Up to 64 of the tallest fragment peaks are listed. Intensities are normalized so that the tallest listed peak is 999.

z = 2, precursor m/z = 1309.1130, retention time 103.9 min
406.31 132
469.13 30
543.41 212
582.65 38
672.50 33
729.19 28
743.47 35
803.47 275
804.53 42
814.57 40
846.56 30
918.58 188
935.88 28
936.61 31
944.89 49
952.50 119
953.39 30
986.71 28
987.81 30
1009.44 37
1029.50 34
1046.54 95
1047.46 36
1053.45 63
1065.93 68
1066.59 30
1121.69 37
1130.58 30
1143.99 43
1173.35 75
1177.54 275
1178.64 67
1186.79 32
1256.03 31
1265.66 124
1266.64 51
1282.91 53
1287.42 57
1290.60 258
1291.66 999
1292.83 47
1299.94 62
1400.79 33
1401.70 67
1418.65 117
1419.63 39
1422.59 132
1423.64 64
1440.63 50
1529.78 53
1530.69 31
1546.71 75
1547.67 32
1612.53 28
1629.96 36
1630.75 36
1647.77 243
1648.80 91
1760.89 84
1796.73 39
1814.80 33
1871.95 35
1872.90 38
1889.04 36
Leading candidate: EVEELEQLTQQLMQDMEHPQR[Label:13C(6)] - 99%
Modifications: a heavy SILAC label on R21
Elemental formula: C102[13C]6H175N31O40S2
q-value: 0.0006
Protein: Zyxin (Zyx, Q62523)
Location: 347-367
Taxon: Mus musculus
Stretches of unproven order: E1-E3, E4-L5, P19-R21
What each peak is: 406.31: y3 | 469.13: b4-H2O | 543.41: y4 | 672.50: y5 | 803.47: y6 | 804.53: y6 M+1 | 918.58: y7 | 952.50: b8-H2O | 1009.44: y16 2+ | 1029.50: y8-NH3 | 1046.54: y8 | 1047.46: y8 M+1 | 1053.45: b9-H2O | 1130.58: y18 2+ | 1177.54: y9 | 1178.64: y9 M+1 | 1290.60: y10 | 1400.79: y11-H2O | 1401.70: y11-NH3 | 1418.65: y11 | 1419.63: y11 M+1 | 1440.63: b12 | 1529.78: y12-NH3 | 1530.69: y12-NH3 M+1 | 1546.71: y12 | 1547.67: y12 M+1 | 1647.77: y13 | 1648.80: y13 M+1 | 1760.89: y14 | 1814.80: b15 | 1871.95: y15-NH3 | 1872.90: y15-NH3 M+1 | 1889.04: y15

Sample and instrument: The sample analysed here came from Mus musculus. Sample details: strain: TtT/GF; material: cultured cells; silac mix: vehicle (light) and TGFβ (heavy); fraction: fraction 2. The digesting enzyme was trypsin. Spectra from LTQ Orbitrap. Low-resolution MS/MS; allow 0.5 m/z on fragment masses.